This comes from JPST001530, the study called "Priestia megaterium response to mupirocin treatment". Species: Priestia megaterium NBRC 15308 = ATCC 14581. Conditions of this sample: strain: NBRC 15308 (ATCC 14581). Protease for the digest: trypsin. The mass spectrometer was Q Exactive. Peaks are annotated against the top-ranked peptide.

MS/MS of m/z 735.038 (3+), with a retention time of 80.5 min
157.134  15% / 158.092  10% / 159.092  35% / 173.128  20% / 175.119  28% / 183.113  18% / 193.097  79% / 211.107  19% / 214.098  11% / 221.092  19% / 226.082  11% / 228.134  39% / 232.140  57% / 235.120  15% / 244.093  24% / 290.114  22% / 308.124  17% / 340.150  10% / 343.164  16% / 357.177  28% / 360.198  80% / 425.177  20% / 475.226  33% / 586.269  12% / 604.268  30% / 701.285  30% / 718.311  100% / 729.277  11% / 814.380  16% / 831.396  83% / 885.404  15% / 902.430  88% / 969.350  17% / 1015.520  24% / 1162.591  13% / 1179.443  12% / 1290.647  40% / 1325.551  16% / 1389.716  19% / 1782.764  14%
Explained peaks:
mz,ion
158.092,y1-17
175.119,y1
211.107,b2-17
226.082,NE-18 internal
228.134,b2
244.093,NE internal
340.150,b3-17
357.177,b3
360.198,y3
475.226,y4
604.268,y5
701.285,y6-17
718.311,y6
831.396,y7
885.404,y8-17
902.430,y8
1015.520,y9
1162.591,y10
1290.647,y12
1389.716,y13
Best candidate: INEVDDKVGAFLALNEDNAR
Assignment confidence: confident, 99%
Other possibilities: -
Modifications: none
Formula: C94H151N27O34
Explained intensity: 62%
Protein match: Glutamyl-tRNA(Gln) amidotransferase subunit A (gatA, A0A0B6ATW1)
Protein's organism: Priestia megaterium
Measured neutral mass: 2202.092 Da
Order taken from the database: I1-N2, V4-K7, G9-A10, N18-A19